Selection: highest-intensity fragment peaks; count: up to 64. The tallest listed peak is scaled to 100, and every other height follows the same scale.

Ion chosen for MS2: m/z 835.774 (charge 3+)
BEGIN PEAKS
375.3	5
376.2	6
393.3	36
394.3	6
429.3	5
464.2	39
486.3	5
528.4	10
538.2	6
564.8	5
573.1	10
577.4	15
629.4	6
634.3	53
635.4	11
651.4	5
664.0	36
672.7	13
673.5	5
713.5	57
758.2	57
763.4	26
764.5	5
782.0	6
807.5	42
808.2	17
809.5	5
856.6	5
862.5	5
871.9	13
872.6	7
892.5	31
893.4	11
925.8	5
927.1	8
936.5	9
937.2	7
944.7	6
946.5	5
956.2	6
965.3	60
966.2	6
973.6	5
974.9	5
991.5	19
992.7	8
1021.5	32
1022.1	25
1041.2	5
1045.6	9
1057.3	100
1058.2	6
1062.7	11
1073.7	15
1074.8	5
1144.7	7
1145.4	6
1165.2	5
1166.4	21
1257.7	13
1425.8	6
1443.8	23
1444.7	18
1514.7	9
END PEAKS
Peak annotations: 375.3 -> y2-H2O | 393.3 -> y2 | 394.3 -> y2 M+1 | 464.2 -> y3 | 573.1 -> b8 2+ or y10-NH3 2+ | 577.4 -> y4 | 634.3 -> y5 | 635.4 -> y5 M+1 | 664.0 -> b10-H2O 2+ | 713.5 -> b11-H2O 2+ | 758.2 -> b12 2+ | 763.4 -> y6 | 764.5 -> y6 M+1 | 807.5 -> b13 2+ | 892.5 -> y7 | 893.4 -> y7 M+1 | 936.5 -> b15 2+ | 944.7 -> b6 | 956.2 -> b16-H2O 2+ | 965.3 -> b16 2+ | 973.6 -> y8-H2O | 991.5 -> y8 | 1021.5 -> b17 2+ | 1045.6 -> a7 or y9-NH3 | 1057.3 -> b18 2+ | 1062.7 -> y9 | 1073.7 -> b7 | 1074.8 -> b7 M+1 | 1144.7 -> b8 | 1166.4 -> b19 2+ | 1257.7 -> b9 | 1425.8 -> b11-H2O | 1443.8 -> b11 | 1444.7 -> b11 M+1
Rank 1: [+304.2054]-VIDNPTEALSVAVEEGLAW[+31.9898]R
Confidence in the match: highly likely, 90%
Alternatives: none close
PTMs: an iTRAQ 8-plex tag on the N-terminus and dioxidation on W19 | Chemical formula: C103[13C]7H177N28[15N]O37 | Matched intensity: 78% | Cleavages seen: 13 of 19 | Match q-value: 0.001 | Protein match: Growth factor receptor-bound protein 14 (Grb14, O88900) | Observed mass: 2504.300 Da | Residues the ladder does not order: V1-T6, S10-V11

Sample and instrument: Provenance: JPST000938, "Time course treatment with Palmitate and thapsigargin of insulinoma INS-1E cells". This one is from Rattus rattus. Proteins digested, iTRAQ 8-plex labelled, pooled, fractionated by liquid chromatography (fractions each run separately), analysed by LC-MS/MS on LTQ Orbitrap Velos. Recorded for this sample: material: INS-1E insulinoma cells; strain: INS-1E. Proteins were subjected to digestion with trypsin. The mass spectrometer used was LTQ Orbitrap Velos, with CID as the fragmentation method. The fragment scans are low resolution (about ±0.5 m/z).